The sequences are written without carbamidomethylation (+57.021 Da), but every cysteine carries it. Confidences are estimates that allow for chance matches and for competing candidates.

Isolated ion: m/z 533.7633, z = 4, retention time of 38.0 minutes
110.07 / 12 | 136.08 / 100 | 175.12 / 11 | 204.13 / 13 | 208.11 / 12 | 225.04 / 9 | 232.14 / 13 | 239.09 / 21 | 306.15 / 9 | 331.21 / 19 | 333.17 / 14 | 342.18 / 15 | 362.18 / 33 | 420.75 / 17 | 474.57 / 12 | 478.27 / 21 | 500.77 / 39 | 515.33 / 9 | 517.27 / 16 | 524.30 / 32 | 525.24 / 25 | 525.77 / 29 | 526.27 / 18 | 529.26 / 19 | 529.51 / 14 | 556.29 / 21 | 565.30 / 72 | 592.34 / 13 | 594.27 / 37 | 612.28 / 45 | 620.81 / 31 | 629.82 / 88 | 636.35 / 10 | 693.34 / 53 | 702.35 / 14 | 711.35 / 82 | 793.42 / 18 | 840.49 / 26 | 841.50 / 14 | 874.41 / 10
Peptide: (-17.03)-QLHYSVYEEARHGTFVGR (0.99)
PTMs: cyclisation to pyroglutamate on the N-terminus
Molecular formula: C96H138N28O28
Calculated mass: 2131.0235 Da
Error: +0.3 ppm
Intensity explained: 73%
Bond coverage: 12 of 17
Source protein: Protocadherin alpha-10 (PCDHA10, Q9Y5I2)
Organism: Homo sapiens
Neutral mass: 2131.024 Da
Annotated peaks: 110.07: imm H | 136.08: imm Y | 175.12: y1 | 232.14: y2 | 331.21: y3 | 362.18: b3 | 474.57: y12 3+ | 478.27: y4 | 500.77: y9 2+ | 525.24: b4 | 529.26: prec-H2O 4+ | 529.51: prec-NH3 4+ | 556.29: y10-H2O 2+ | 565.30: y10 2+ | 594.27: b5-H2O | 612.28: b5 | 620.81: y11-H2O 2+ | 629.82: y11 2+ | 636.35: y6 | 693.34: b6-H2O | 702.35: y12-H2O 2+ | 711.35: b6 | 874.41: b7

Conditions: Origin (species): Homo sapiens. How were the ions fragmented? By HCD.